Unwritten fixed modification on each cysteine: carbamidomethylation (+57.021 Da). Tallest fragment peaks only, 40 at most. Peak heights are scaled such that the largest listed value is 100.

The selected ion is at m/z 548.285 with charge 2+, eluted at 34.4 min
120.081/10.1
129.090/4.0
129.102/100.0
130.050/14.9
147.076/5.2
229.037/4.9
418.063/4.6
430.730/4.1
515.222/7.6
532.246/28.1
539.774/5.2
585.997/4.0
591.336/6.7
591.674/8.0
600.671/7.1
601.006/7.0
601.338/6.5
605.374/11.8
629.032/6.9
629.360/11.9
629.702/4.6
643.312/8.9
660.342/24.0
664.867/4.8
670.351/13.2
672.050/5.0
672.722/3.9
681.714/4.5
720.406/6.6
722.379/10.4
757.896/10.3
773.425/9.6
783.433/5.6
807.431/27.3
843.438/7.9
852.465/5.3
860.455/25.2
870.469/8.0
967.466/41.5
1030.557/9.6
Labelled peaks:
* 605.374 = y5
* 720.406 = y6 +D
* 807.431 = y7 +S
* 967.466 = y8 +C
* 539.774 = precursor-17^2+
* 120.081 = Imm-F
Hits:
1. KCSDIVFAR, high, 99%
PTMs: only the fixed ones; Intensity explained: 21%; Backbone bonds with an ion: 4 of 8; Taxon: Homo sapiens; Observed mass: 1094.555 Da; Residues whose order the peaks leave open: I5-R9
Likely interfering peptide: KADAGGLGISIKGGREN/3 at m/z 548.30, with y5 532.246, y6 660.342, b8 670.351, y7 773.425, b9 783.433, y8 860.455, b10 870.469, y10 1030.557

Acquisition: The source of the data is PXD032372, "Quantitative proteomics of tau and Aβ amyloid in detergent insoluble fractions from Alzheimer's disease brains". Derived from Homo sapiens. Proteolysis: Lys-N. MS/MS on Orbitrap Eclipse, fragmentation by HCD.